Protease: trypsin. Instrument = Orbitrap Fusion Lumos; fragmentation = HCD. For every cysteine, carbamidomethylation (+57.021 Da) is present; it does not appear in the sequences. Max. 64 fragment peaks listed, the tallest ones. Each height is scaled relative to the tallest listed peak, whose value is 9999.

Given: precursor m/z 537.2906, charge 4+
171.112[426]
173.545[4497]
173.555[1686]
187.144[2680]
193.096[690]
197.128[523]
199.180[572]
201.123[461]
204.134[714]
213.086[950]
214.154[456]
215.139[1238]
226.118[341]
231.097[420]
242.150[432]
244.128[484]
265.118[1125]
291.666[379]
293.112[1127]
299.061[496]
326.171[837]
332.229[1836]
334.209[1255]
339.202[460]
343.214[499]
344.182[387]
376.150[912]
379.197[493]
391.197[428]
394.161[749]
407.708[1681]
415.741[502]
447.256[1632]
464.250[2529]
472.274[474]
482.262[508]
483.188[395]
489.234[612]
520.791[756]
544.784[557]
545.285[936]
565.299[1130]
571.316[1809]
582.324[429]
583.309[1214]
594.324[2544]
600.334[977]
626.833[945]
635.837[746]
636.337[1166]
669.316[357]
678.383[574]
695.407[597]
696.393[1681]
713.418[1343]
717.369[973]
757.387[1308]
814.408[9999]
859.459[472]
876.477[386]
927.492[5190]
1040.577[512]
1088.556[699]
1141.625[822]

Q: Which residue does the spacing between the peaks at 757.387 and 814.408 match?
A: The match is glycine (G): gap 57.021, residue mass 57.021.

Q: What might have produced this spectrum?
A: QLKETLYETIIGYFDKGK [high]

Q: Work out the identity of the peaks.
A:
ion	m/z
y2 +GK	204.134
y3 +K	332.229
y4 +D	447.256
y5 +F	594.324
y6 +Y	757.387
y6(2+)	379.197
y7 +G	814.408
y7(2+)	407.708
y8 +I	927.492
y8(2+)	464.250
y9 +I	1040.577
y9(2+)	520.791
y10 +T	1141.625
y10(2+)	571.316
y11(2+) +E	635.837
y12(2+) +Y	717.369
b2 +QL	242.150
b5 +KET	600.334
b6 +L	713.418
b7 +Y	876.477
y11-18(2+)	626.833
b4-17	482.262
b5-18	582.324
b5-17	583.309
b5-18(2+)	291.666
b6-18	695.407
b6-17	696.393
b7-17	859.459
b9-18	1088.556
b9-18(2+)	544.784
a2	214.154
int(IG)	171.112
int(TL-28)	187.144
int(TL-18)	197.128
int(ET-18)	213.086
int(TL)	215.139
int(ET)	231.097
int(DK)	244.128
int(YE-28)	265.118
int(YE)	293.112
int(ETL-18)	326.171
int(ETL)	344.182
int(YET-18)	376.150
int(FDK)	391.197
int(YET)	394.161
int(LKET)	472.274
int(GYFD)	483.188
y11(2+) 13C	636.337

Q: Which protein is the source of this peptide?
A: Dedicator of cytokinesis protein 2 (Dock2, Q8C3J5), residues 1274 to 1291.

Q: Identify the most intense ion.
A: What appears at m/z 814.408 is y7, namely the last 7 residues (GYFDKGK), charge 1+.

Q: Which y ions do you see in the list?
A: y2, y3, y4, y5, y6, y7, y8, y9, y10, y11 and y12.

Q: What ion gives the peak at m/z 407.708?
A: That's y7(2+) at m/z 407.708, in other words the last 7 residues (GYFDKGK), charge 2+.